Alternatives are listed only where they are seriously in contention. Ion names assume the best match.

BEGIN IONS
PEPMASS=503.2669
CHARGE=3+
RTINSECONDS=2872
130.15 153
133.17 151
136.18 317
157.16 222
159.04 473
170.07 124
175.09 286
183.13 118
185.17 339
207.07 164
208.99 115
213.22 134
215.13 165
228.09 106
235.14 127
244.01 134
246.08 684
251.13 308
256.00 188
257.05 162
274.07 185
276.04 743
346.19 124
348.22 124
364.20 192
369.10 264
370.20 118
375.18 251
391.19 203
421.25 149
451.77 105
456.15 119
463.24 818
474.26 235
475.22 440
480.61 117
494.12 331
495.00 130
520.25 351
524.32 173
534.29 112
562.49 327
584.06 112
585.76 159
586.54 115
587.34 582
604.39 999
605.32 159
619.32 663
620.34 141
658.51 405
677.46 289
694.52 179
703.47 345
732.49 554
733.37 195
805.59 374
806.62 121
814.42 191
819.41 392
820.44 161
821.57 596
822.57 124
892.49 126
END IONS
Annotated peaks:
y5 604.39
b4 463.24
y2 246.08
y4 475.22
b7 805.59
y6 703.47
b5 562.49
b2 251.13
b6 677.46
y1 175.09
y1-H2O 157.16
b3 364.20
y5 M+1 605.32
b3-H2O 346.19
b7 M+1 806.62
y2-H2O 228.09
Leading candidate: HLLVVDQVENDAR
Estimated confidence: firm
Modified residues: none; Molecular formula: C64H106N20O22; Theoretical neutral mass: 1506.7791 Da; Precursor error: -0.1 ppm; Share of listed intensity explained: 34%; Backbone bonds with an ion: 10 of 12; From protein: Transcription termination/antitermination protein NusA (nusA, A0A2N9AQV6); Residues whose order the peaks leave open: H1-L2, N10-D11

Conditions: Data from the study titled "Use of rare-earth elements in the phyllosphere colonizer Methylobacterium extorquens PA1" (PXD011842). The sample comes from Methylorubrum extorquens PA1. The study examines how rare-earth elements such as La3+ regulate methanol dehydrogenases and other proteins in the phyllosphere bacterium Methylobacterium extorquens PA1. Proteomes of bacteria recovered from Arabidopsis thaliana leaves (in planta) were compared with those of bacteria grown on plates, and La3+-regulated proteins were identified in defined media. Experimental condition: strain: PA1; material: bacterial cells; setting: in planta (Arabidopsis thaliana phyllosphere). The digestion used trypsin. MS/MS on Orbitrap Fusion, fragmentation by HCD. The fragment scans are low resolution (about ±0.5 m/z).